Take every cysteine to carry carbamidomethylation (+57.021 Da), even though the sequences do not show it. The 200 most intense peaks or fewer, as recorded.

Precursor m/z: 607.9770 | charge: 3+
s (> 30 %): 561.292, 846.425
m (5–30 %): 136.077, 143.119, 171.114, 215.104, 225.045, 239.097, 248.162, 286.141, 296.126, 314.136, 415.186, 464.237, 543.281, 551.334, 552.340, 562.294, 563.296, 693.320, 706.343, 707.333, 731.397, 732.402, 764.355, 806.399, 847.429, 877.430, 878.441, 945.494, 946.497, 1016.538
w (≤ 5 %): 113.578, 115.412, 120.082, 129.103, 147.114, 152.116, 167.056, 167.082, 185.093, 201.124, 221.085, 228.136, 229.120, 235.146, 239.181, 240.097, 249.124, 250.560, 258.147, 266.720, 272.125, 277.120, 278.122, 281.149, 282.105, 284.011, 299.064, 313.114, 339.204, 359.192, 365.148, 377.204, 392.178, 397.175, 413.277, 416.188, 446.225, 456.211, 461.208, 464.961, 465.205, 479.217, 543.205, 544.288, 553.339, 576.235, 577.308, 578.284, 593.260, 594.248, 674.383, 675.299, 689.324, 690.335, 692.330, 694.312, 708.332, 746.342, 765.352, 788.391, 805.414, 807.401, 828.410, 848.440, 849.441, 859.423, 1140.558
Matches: {"IN(+0.98)SYVEVAVDGLPSETK": 0.99}
Modifications: deamidation on N2
Molecular formula: C80H128N18O30
Error: +2.6 ppm
Matched intensity: 75%
Protein match: NEDD4-like E3 ubiquitin-protein ligase WWP2 (WWP2, O00308)
Residues: 38-54
Order not shown by the fragments: I1-N2, S3-Y4
Explained peaks:
* 129.10 = y1-H2O
* 136.08 = immonium Y
* 143.12 = internal-VA-CO
* 147.11 = y1
* 167.08 = internal-PS-H2O
* 171.11 = internal-VA
* 185.09 = internal-PS
* 201.12 = a2
* 215.10 = internal-VD
* 229.12 = b2
* 248.16 = y2
* 272.13 = internal-VDG
* 281.15 = y5^2+
* 286.14 = internal-AVD
* 296.13 = internal-PSE-H2O
* 314.14 = internal-PSE
* 359.19 = y3-H2O
* 377.20 = y3
* 415.19 = internal-PSET
* 416.19 = internal-PSET 13C
* 446.23 = y4-H2O
* 461.21 = b4-H2O
* 464.24 = y4
* 479.22 = b4
* 543.28 = y5-H2O
* 544.29 = y5-H2O 13C
* 561.29 = y5
* 562.29 = y5 13C
* 563.30 = y5 13C2
* 578.28 = b5
* 674.38 = y6
* 689.32 = b6-H2O
* 707.33 = b6
* 708.33 = b6 13C
* 731.40 = y7
* 732.40 = y7 13C
* 788.39 = b7-H2O
* 806.40 = b7
* 807.40 = b7 13C
* 828.41 = y8-H2O
* 846.43 = y8
* 847.43 = y8 13C
* 849.44 = a8
* 859.42 = b8-H2O
* 877.43 = b8
* 878.44 = b8 13C
* 945.49 = y9
* 946.50 = y9 13C
* 1016.54 = y10

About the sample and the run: The sample is from Homo sapiens. Protease for the digest: trypsin. Precursor fragmentation: HCD.